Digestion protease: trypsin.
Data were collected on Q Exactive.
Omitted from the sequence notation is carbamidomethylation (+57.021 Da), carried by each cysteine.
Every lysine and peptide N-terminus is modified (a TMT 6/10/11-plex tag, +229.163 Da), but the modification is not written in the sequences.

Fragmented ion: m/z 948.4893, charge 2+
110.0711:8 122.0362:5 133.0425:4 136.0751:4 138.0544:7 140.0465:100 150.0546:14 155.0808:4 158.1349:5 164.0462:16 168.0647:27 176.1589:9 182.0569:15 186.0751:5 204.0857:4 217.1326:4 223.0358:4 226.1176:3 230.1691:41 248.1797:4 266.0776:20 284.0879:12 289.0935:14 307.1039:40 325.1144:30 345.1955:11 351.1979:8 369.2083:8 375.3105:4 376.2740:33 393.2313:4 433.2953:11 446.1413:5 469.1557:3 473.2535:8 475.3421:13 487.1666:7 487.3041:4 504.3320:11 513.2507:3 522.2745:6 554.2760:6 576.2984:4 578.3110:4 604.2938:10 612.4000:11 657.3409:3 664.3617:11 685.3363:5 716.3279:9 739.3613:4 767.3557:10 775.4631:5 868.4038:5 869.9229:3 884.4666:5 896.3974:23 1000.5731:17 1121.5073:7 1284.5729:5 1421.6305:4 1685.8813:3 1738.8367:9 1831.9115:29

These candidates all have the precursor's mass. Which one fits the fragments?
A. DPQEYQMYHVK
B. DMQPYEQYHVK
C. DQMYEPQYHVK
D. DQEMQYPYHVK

C
Count of matched b and y ions: 8 for A, 9 for B, 13 for C and 9 for D.

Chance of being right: 0.99
Marked peaks: 376.27 is y1, 475.34 is y2, 612.40 is y3, 775.46 is y4, 1000.57 is y6, 345.20 is b1, 473.25 is b2, 604.29 is b3, 767.36 is b4, 896.40 is b5, 1121.51 is b7, 1284.57 is b8, 1421.63 is b9, 576.30 is a3, 739.36 is a4, 868.40 is a5, 110.07 is Imm-H, 136.08 is Imm-Y, 230.17 is tag ion